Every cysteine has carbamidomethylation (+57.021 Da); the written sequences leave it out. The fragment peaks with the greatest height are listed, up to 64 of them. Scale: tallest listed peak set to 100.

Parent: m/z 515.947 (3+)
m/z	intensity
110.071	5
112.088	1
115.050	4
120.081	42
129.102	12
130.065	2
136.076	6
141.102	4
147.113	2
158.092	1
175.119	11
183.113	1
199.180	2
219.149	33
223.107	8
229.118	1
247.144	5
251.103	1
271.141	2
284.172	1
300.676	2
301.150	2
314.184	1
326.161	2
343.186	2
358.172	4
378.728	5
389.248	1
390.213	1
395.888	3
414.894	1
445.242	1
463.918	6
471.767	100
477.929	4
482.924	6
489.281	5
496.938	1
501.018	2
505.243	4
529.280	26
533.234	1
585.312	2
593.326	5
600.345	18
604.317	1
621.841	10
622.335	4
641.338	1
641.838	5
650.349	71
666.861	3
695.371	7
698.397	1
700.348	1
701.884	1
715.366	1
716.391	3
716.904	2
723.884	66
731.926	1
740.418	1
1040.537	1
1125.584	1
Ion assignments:
- y1 +R, 175.12
- y3 +TI, 389.25
- y6 +PGG, 600.35
- y6++, 300.68
- y7++ +R, 378.73
- y8++ +W, 471.77
- y9++ +D, 529.28
- y10++ +K(+114.04), 650.35
- y11++ +F, 723.88
- y11+++, 482.92
- b2 +VF, 247.14
- b3 +K(+114.04), 489.28
- y1-NH3, 158.09
- y10-H2O++, 641.34
- y10-NH3++, 641.84
- y11-NH3++, 715.37
- a2, 219.15
- int(GG), 115.05
- int(WR), 343.19
- int(K(+114.04)D), 358.17
- int(FK(+114.04)), 390.21
- int(FK(+114.04)D), 505.24
- int(K(+114.04)DWR), 700.35
- R-NH3 immonium, 112.09
- F immonium, 120.08
Ranked matches:
1. VFK(+114.04)DWRPGGTIR (0.99)
PTMs: a diglycine remnant of ubiquitin on K3
Elemental formula: C70H108N22O18
Calculated mass: 1544.8212 Da
Share of listed intensity explained: 78%
Cleavages seen: 8 of 11
Organism: Mus musculus
Stretches of unproven order: P7-G9, T10-I11

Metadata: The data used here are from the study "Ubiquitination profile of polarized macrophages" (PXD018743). The sample originates from Mus musculus. Protein digestion was performed with trypsin. Acquisition: HCD on Q Exactive.